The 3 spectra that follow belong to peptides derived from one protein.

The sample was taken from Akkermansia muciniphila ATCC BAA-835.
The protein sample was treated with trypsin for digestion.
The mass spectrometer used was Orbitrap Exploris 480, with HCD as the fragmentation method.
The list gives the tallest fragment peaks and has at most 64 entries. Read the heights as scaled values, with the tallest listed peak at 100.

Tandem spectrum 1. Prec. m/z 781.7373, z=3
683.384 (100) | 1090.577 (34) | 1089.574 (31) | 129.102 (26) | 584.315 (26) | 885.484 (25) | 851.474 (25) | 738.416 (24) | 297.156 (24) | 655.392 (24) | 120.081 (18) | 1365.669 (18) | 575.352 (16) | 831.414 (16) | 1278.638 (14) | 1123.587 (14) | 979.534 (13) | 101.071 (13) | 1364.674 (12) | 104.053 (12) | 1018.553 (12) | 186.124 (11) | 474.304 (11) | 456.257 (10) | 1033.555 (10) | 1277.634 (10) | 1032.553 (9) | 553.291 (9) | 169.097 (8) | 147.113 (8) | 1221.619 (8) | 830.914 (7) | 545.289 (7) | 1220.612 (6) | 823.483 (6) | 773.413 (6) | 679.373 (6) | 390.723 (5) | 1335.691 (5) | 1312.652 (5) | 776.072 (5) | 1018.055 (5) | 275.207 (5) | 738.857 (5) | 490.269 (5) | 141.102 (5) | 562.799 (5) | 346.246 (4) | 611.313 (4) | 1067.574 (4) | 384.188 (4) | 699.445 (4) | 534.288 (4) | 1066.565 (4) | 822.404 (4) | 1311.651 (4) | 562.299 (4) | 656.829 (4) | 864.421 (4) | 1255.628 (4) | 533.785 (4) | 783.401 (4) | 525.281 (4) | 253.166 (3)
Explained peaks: y1 +K = 147.11, y2 +K = 275.21, y3 +A = 346.25, y5 +GA = 474.30, y6 +T = 575.35, y7 +Y = 738.42, y8 +F = 885.48, y9 +F = 1032.55, y10 +G = 1089.57, y10 2+ = 545.29, y11 +M = 1220.61, y12 +G = 1277.63, y13 +S = 1364.67, y16 2+ +PAQ = 830.91, b4 = 456.26, b5 +Q = 584.32, b6 +V = 683.38, b7 2+ +P = 390.72, b8 +A = 851.47, b9 +Q = 979.53, b9 2+ = 490.27, b10 +S = 1066.57, b10 2+ = 533.79, b11 +G = 1123.59, b11 2+ = 562.30, b13 +MG = 1311.65, y1-H2O = 129.10, y16-NH3 2+ = 822.40, b2-NH3 = 253.17, b11-H2O 2+ = 553.29, a6 = 655.39, a8 = 823.48, internal PA-CO = 141.10, internal PA = 169.10, internal PAQ = 297.16, internal PAQS = 384.19, immonium Q = 101.07, immonium M = 104.05, immonium F = 120.08, b10 2+ isotope = 534.29, b11 2+ isotope = 562.80, y9 isotope = 1033.56, b10 isotope = 1067.57, y10 isotope = 1090.58, y11 isotope = 1221.62, y12 isotope = 1278.64, b13 isotope = 1312.65, y13 isotope = 1365.67
What it could be:
#1 LRADQVPAQSGMGFFYTGAAKK 99%

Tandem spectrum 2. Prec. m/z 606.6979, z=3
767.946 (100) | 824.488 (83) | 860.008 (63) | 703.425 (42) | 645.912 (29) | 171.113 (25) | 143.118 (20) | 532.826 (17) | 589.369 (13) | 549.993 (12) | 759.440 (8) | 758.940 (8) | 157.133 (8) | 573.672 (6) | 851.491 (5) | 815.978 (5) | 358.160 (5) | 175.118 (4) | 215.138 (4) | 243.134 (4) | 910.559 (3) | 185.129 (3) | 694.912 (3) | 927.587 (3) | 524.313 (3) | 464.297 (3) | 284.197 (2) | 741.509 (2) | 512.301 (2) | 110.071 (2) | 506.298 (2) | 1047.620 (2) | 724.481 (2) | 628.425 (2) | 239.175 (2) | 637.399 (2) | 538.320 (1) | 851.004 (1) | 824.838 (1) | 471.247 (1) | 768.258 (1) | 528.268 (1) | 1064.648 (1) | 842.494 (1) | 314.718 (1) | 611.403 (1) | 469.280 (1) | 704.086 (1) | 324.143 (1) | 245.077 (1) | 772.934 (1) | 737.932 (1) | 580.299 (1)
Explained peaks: y1 +R = 175.12, y5 = 628.43, y5 2+ = 314.72, y6 +L = 741.51, y7 +W = 927.59, y7 2+ = 464.30, y8 +H = 1064.65, y8 2+ = 532.83, y9 2+ +L = 589.37, y10 2+ +L = 645.91, y11 2+ +D = 703.43, y12 2+ +E = 767.95, y12 3+ = 512.30, y13 2+ +I = 824.49, y13 3+ = 549.99, y14 2+ +A = 860.01, y14 3+ = 573.67, b2 +VA = 171.11, b3 +I = 284.20, b5 +ED = 528.27, y5-NH3 = 611.40, y6-NH3 = 724.48, y7-NH3 = 910.56, y8-NH3 = 1047.62, y8-NH3 2+ = 524.31, y10-NH3 2+ = 637.40, y11-NH3 2+ = 694.91, y12-H2O 2+ = 758.94, y12-NH3 2+ = 759.44, y13-NH3 2+ = 815.98, y14-H2O 2+ = 851.00, y14-NH3 2+ = 851.49, a2 = 143.12, internal AI-CO = 157.13, internal AI = 185.13, internal IE-CO = 215.14, internal IE = 243.13, internal ED = 245.08, internal HW = 324.14, internal IED = 358.16, internal IEDL = 471.25, immonium H = 110.07
What it could be:
#1 VAIEDLLHWLIARIR 99%

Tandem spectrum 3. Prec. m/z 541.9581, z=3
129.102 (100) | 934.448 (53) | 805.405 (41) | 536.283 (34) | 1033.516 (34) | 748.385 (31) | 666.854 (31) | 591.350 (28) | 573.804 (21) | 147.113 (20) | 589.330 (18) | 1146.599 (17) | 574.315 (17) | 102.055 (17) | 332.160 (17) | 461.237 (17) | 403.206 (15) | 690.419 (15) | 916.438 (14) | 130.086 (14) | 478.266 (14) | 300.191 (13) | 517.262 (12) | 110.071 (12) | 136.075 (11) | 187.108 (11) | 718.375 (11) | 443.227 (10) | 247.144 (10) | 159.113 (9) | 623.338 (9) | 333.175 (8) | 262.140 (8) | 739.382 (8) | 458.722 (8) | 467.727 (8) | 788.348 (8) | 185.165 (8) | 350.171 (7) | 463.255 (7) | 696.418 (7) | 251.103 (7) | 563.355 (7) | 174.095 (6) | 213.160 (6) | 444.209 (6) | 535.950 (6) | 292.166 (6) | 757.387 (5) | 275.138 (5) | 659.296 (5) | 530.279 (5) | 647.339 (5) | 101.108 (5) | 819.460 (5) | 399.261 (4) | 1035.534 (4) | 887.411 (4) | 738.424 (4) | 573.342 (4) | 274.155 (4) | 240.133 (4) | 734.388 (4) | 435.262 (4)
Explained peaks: y1 +K = 147.11, y2 +D = 262.14, y3 +A = 333.18, y4 +Q = 461.24, y5 +K = 589.33, y6 +E = 718.38, y7 +S = 805.41, y7 2+ = 403.21, y8 +E = 934.45, y8 2+ = 467.73, y9 +V = 1033.52, y9 2+ = 517.26, y10 +L = 1146.60, y10 2+ = 573.80, y11 2+ +V = 623.34, y12 2+ +S = 666.85, y13 2+ +Y = 748.39, b2 +KY = 292.17, b4 +SV = 478.27, b5 +L = 591.35, b6 +V = 690.42, b7 +E = 819.46, b9 +SE = 1035.53, b13 2+ = 739.38, y1-H2O = 129.10, y1-NH3 = 130.09, y4-H2O = 443.23, y4-NH3 = 444.21, y8-H2O = 916.44, y8-H2O 2+ = 458.72, b2-H2O = 274.16, b2-NH3 = 275.14, b5-H2O = 573.34, a1 = 101.11, a5 = 563.36, precursor-H2O 3+ = 535.95, precursor-NH3 3+ = 536.28, internal SV-CO = 159.11, internal VL-CO = 185.17, internal SV = 187.11, internal VL = 213.16, internal YS = 251.10, internal SVL = 300.19, internal YSV-H2O = 332.16, internal YSV = 350.17, internal SVLV = 399.26, internal YSVL = 463.26, immonium E = 102.06, immonium Y = 136.08
What it could be:
#1 KYSVLVESEKQADK 99%

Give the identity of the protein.
glycine--tRNA ligase (Amuc_1774, B2UMN6).

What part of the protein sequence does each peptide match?
LRADQVPAQSGMGFFYTGAAKK (104-125), KYSVLVESEKQADK (134-147), VAIEDLLHWLIARIR (511-525).

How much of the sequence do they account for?
A total of 51 of 525 residues (10%).